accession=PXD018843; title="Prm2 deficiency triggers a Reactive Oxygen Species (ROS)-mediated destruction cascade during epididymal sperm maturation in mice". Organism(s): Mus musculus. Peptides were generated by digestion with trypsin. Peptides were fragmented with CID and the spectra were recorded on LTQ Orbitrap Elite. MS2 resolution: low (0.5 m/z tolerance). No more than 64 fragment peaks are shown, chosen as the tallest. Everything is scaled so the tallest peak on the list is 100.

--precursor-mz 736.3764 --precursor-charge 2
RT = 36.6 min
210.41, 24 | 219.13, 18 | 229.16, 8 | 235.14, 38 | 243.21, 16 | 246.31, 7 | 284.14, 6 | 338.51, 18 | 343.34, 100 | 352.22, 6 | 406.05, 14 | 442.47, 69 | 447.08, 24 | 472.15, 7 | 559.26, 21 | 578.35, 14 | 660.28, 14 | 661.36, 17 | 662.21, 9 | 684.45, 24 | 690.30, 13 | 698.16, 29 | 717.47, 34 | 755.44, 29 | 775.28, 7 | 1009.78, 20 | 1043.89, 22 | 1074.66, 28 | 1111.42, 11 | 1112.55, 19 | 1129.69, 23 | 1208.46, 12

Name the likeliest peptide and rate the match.
#1 DLEASGSQLEVPAR (prob. 99%)

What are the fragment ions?
246.31 y2+ | 343.34 y3+ | 442.47 y4+ | 684.45 y6+ | 1043.89 y10+ | 229.16 b2+ | 660.28 b7+ | 1129.69 b11+ | 1112.55 b11-NH3+

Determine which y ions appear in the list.
y2, y3, y4, y6 and y10.

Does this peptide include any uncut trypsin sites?
Missed cleavages: none.